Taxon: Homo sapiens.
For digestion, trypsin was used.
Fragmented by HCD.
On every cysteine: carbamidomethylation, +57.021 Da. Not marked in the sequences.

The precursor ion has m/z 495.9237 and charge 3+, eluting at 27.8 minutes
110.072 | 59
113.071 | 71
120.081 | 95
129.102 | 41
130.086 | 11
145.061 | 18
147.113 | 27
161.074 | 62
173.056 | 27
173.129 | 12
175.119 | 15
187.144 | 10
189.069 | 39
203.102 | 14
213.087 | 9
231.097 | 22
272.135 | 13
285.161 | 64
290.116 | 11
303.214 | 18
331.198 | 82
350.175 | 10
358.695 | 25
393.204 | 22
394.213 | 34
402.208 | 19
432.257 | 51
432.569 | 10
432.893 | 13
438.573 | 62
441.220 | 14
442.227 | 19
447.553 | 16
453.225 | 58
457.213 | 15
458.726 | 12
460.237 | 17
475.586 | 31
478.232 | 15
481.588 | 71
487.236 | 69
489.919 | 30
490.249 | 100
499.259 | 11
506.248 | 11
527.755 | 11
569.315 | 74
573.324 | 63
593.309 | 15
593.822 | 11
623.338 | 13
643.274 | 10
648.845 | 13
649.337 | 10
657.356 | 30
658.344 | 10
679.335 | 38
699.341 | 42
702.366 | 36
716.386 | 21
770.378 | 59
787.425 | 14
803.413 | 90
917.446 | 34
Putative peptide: [Carbamyl]-EQRLEAFHERK
Assignment confidence: firm, 99%
Lower-ranked matches: none
Modifications: carbamylation on the N-terminus; Chemical formula: C63H100N22O20; Monoisotopic mass: 1484.7484 Da; Precursor mass error: +0.6 ppm; Matched intensity: 48%; Source protein: Scaffold attachment factor B2 (SAFB2, Q14151); Taxon: Homo sapiens; Measured neutral mass: 1484.749 Da; Residues whose order the peaks leave open: Q2-R3, L4-E5
Marked peaks: y1 147.113 | y2 303.214 | y3 432.257 | y4 569.315 | y4^2 285.161 | y5 716.386 | y5^2 358.695 | y6 787.425 | y6^2 394.213 | y10^2 657.356 | y10^3 438.573 | b1 173.056 | b3 457.213 | b5 699.341 | b5^2 350.175 | b6 770.378 | b7 917.446 | b8^2 527.755 | y1-H2O 129.102 | y1-NH3 130.086 | y10-NH3^2 648.845 | a1 145.061 | precursor-H2O^3 489.919 | precursor-NH3^3 490.249 | imm(H) 110.072 | imm(F) 120.081